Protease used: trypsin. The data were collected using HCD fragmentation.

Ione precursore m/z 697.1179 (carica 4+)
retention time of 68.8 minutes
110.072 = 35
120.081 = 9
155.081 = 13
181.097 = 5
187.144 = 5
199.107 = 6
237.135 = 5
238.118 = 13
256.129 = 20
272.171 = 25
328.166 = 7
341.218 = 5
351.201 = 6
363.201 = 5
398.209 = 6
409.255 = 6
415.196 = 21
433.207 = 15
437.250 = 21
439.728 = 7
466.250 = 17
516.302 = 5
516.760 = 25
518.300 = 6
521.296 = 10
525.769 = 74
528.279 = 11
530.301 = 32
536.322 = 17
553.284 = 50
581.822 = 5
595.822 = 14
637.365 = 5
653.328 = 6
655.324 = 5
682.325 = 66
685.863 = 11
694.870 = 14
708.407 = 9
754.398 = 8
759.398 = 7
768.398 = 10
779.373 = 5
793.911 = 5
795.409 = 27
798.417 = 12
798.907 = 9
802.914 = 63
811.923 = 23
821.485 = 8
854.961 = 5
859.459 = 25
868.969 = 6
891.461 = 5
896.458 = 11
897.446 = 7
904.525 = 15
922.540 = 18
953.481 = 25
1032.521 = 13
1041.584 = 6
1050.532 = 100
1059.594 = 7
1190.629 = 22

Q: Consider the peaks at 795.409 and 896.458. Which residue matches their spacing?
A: A difference of 101.049 is observed; it matches threonine (T), residue mass 101.048.

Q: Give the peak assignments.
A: y2 272.171, y4 466.250, y5 553.284, y6 682.325, y7 795.409, y7^2 398.209, y8 896.458, y9 953.481, y10 1050.532, y10^2 525.769, y15^2 798.417, y25^3 891.461, b4 437.250, b5 536.322, b6 637.365, b7 708.407, b8 821.485, b9 922.540, b10 1059.594, b10^2 530.301, b11 1190.629, b11^2 595.822, b13^2 694.870, b14^2 768.398, b15^2 811.923, y8-18^2 439.728, y10-18 1032.521, y10-18^2 516.760, b9-18 904.525, b10-18 1041.584, b10-18^2 521.296, b13-18^2 685.863, b14-18^2 759.398, b15-18^2 802.914, b16-18^2 859.459, a4 409.255, internal PG 155.081, internal PT-18 181.097, internal PT 199.107, internal VH 237.135, internal PGT-18 238.118, internal PGT 256.129, internal PTFS 433.207, immonium H 110.072, immonium F 120.081

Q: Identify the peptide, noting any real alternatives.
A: LSVHVTALTHMPTFSIPGTLESGHPR
Estimated confidence: 99%
Also possible: none

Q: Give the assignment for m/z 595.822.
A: The peak at m/z 595.822 is b11^2: the first 11 residues (LSVHVTALTHM), charge 2+.